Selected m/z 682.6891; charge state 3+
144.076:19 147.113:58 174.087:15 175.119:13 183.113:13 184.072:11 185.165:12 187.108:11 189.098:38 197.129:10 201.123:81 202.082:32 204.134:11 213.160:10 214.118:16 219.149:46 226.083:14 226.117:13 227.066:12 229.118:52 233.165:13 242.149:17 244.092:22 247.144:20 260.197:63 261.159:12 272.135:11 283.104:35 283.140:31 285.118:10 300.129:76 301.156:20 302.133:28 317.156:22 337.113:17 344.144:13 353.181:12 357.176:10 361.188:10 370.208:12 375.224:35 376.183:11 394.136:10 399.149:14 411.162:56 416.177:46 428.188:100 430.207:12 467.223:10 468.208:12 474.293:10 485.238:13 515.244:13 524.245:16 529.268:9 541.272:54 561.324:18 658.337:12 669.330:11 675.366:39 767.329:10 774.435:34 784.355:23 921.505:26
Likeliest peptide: (cam)-NQQLQDLDLFVNSVDLK (unlikely, 35%) / (cam)-NQQLQDLDIFVNSVDIK (unlikely, 35%)
Mass alone cannot separate the I and L versions.
Neutral mass: 2045.045 Da
Peak annotations, assuming the first:
144.076 19 a1
147.113 58 y1
174.087 15 NS-CO internal
175.119 13 ?
183.113 13 ?
184.072 11 NS-H2O internal
185.165 12 ?
187.108 11 SV internal
189.098 38 ?
197.129 10 ?
201.123 81 DL-CO internal
202.082 32 NS internal
204.134 11 ?
213.160 10 ?
214.118 16 VN internal
219.149 46 FV-CO internal
226.083 14 ?
226.117 13 ?
227.066 12 ?
229.118 52 DL internal
233.165 13 LF-CO internal
242.149 17 QL internal
244.092 22 QD internal
247.144 20 FV internal
260.197 63 y2
261.159 12 LF internal
272.135 11 a2
283.104 35 b2-NH3
283.140 31 ?
285.118 10 ?
300.129 76 b2
301.156 20 ?
302.133 28 SVD internal
317.156 22 ?
337.113 17 ?
344.144 13 DLD internal
353.181 12 ?
357.176 10 LQD internal
361.188 10 FVN internal
370.208 12 QQL internal
375.224 35 y3
376.183 11 DLF internal
394.136 10 ?
399.149 14 ?
411.162 56 b3-NH3
416.177 46 NSVD internal
428.188 100 b3
430.207 12 ?
467.223 10 ?
468.208 12 ?
474.293 10 y4
485.238 13 QLQD internal
515.244 13 ?
524.245 16 b4-NH3
529.268 9 ?
541.272 54 b4
561.324 18 y5
658.337 12 y6-NH3
669.330 11 b5
675.366 39 y6
767.329 10 b6-NH3
774.435 34 y7
784.355 23 b6
921.505 26 y8

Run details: enzyme=trypsin. The fragmentation method was HCD.